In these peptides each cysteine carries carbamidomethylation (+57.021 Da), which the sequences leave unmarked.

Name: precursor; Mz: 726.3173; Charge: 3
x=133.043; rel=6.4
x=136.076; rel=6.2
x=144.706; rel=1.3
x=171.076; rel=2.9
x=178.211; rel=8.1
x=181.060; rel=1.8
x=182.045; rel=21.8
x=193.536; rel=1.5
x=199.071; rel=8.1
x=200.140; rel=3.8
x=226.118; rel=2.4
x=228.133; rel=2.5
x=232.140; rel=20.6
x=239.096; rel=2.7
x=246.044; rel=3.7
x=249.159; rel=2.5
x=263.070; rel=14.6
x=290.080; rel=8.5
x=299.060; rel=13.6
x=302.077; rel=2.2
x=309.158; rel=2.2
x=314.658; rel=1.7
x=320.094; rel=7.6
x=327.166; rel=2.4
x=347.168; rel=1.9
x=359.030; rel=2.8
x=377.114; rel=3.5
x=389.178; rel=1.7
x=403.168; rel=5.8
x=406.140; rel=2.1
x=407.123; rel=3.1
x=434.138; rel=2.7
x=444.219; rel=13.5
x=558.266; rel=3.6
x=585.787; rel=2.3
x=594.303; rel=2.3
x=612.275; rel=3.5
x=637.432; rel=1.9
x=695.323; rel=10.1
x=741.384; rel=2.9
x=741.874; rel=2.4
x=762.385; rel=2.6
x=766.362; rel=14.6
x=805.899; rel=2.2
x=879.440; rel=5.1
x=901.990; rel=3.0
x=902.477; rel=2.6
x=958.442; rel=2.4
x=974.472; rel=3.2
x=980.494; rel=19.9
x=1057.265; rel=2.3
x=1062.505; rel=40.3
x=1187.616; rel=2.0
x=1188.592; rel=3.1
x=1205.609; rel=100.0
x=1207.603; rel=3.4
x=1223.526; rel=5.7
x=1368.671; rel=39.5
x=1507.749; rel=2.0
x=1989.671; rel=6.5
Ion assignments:
ion	m/z
y2	232.140
y3	347.168
y4	444.219
y5	558.266
y6	695.323
y7	766.362
y8	879.440
y9	980.494
y11	1205.609
y12	1368.671
y13++	741.384
y14++	805.899
b2	263.070
b3	320.094
b4	407.123
y11-NH3	1188.592
y11-H2O++	594.303
b2-CH4SO	199.071
b3-H2O	302.077
int PQ	226.118
int CE	290.080
int PQT-H2O	309.158
int PQT	327.166
int SCE	377.114
int CEI	403.168
int GSCE	434.138
immonium C(cam)	133.043
immonium Y	136.076
Sequence: DM[+15.9949]GSCEIYPQTIAHNPN[+0.9840]GR
Certainty: secure
Modified residues: oxidation on M2 and deamidation on N17
Elemental formula: C89H137N27O33S2
Calculated mass: 2175.9314 Da
Precursor error: -0.6 ppm
Matched intensity: 66%
Bonds covered: 15 of 18
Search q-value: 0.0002
Precursor neutral mass: 2175.930 Da

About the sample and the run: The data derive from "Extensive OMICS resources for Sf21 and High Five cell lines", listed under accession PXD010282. Species listed for the study: Spodoptera frugiperda and Trichoplusia ni. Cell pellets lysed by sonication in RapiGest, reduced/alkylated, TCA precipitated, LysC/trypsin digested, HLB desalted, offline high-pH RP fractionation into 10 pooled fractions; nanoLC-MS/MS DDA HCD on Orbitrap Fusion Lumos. Sample details: strain: High Five; material: cells; extract: tryptic peptides, high pH reversed-phase prefractionated; method: MaxQuant Andromeda peak list, HCD FTMS. Digested with trypsin. The software merged each recognised isotope cluster into one peak at charge 1.